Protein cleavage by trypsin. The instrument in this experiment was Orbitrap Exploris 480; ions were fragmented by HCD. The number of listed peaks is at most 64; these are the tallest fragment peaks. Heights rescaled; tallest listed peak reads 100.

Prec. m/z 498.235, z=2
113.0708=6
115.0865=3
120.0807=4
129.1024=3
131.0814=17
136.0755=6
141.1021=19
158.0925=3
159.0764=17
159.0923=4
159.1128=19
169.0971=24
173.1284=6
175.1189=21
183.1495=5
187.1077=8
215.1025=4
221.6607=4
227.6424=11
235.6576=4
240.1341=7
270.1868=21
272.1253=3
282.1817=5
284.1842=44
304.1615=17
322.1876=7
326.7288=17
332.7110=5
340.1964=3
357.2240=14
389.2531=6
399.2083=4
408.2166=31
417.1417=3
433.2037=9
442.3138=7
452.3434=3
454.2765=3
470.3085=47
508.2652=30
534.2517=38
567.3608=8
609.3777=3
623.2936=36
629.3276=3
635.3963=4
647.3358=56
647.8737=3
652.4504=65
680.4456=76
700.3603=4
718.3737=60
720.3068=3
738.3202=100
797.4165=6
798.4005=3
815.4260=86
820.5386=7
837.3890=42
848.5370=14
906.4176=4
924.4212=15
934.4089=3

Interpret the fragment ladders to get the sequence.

The precursor appears at m/z 498.235 with charge 2+; its neutral mass is 994.455 Da.

From the C-terminus, the y series, with water plus one proton (19.018) as its origin:
y1 175.1189: +156.1011 = R
y2 322.1876: +147.0687 = F
y3 508.2652: +186.0776 = W
y4 623.2936: +115.0284 = D
y5 738.3202: +115.0266 = D
y6 837.3890: +99.0688 = V
y7 924.4212: +87.0322 = S
From the last y ion to the whole peptide (MH+): 71.04 = A

The match is the peptide ASVDDWFR. Its calculated mass is 994.451 Da.

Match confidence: almost certain, 99%
Identified fragments: immonium F at 120.0807; a2+ at 131.0814; y1-NH3+ at 158.0925; b2+ at 159.0764; immonium W at 159.0923; y1+ at 175.1189; b3-H2O+ at 240.1341; y2+ at 322.1876; internal DDW at 417.1417; y3+ at 508.2652; y4+ at 623.2936; y5-H2O+ at 720.3068; y5+ at 738.3202; y6+ at 837.3890; y7-H2O+ at 906.4176; y7+ at 924.4212
Apparently also in the isolation window: SIRLPIPALTEER (3+, m/z 498.96): y2+ at 304.1615; b3+ at 357.2240; y3+ at 433.2037; b4+ at 470.3085; y4+ at 534.2517; b5+ at 567.3608; y5+ at 647.3358; b6+ at 680.4456; y6+ at 718.3737; y7+ at 815.4260; b8+ at 848.5370